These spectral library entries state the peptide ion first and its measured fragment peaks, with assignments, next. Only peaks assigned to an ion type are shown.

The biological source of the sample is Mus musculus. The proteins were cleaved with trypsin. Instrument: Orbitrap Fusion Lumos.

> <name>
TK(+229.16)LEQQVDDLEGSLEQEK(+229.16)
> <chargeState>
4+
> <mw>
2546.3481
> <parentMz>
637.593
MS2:
102.055 | 27 E immonium
215.138 | 9 int. LE-28
230.170 | 38 intact tag
231.061 | 9 int. DD
243.133 | 23 int. LE
308.186 | 18 y3-18(2+)
376.275 | 100 y1
459.312 | 41 b2
473.187 | 11 int. DDLE
479.281 | 12 b6(2+)
487.307 | 9 y2-18
505.317 | 86 y2
528.815 | 20 b7(2+)
572.396 | 23 b3
615.366 | 9 y3-18
616.350 | 26 y3-17
633.376 | 83 y3
643.842 | 22 b9(2+)
701.438 | 39 b4
744.408 | 18 y4-18
745.398 | 9 y4-17
762.418 | 47 y4
829.497 | 28 b5
875.503 | 9 y5
957.554 | 33 b6
1019.554 | 10 y7
1056.622 | 27 b7
$$$$
Probability: 99%

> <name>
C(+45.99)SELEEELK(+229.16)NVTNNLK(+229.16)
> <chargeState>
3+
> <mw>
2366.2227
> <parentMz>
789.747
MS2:
102.055 | 19 E immonium
209.041 | 13 a2
215.139 | 12 int. EL-28
219.025 | 24 b2-18
230.170 | 79 intact tag
237.036 | 15 b2
243.133 | 20 int. EL
259.092 | 12 int. EE
348.068 | 58 b3-18
366.078 | 41 b3
372.176 | 10 int. ELE
376.275 | 74 y1
472.307 | 10 int. K(+229.16)N
479.162 | 12 b4
489.359 | 33 y2
600.391 | 11 int. ELK(+229.16)
603.402 | 29 y3
694.934 | 29 y8(2+)
700.418 | 11 y4-17
714.434 | 10 int. ELK(+229.16)N
717.445 | 42 y4
729.433 | 18 int. EELK(+229.16)
751.476 | 22 y9(2+)
801.467 | 11 y5-17
815.997 | 15 y10(2+)
816.498 | 22 y10(2+)+i
818.492 | 100 y5
880.518 | 22 y11(2+)
917.560 | 14 y6
936.530 | 13 y12-17(2+)
945.039 | 23 y12(2+)
945.540 | 41 y12(2+)+i
1031.602 | 24 y7
$$$$
Probability: 99%